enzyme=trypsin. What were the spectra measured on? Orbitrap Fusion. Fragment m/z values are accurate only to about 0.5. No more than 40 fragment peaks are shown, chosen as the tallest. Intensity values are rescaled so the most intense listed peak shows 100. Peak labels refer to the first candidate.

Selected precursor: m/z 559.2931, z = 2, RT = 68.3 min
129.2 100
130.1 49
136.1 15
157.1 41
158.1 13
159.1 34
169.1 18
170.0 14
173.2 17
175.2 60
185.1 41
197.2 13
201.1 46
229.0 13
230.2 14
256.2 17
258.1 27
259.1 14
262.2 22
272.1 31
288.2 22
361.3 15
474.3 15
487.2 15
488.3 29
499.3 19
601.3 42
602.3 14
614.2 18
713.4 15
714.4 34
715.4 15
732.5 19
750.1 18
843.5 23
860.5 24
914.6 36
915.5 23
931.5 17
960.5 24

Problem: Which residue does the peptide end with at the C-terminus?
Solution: Arginine [R].

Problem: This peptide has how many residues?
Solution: 9 residues long.

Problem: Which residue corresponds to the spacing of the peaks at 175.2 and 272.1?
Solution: The step is 96.9; proline (P) has residue mass 97.1 and matches it.

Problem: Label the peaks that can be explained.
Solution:
y1 +R	175.2
y2 +P	272.1
y4 +QV	499.3
y5 +D	614.2
y6 +V	713.4
y7 +F	860.5
y8 +A	931.5
b2 +WA	258.1
y1-H2O	157.1
y7-NH3	843.5
b5-H2O	601.3
a2	230.2
b5-H2O iso1	602.3

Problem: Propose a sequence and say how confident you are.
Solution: WAFVDQVPR 0.99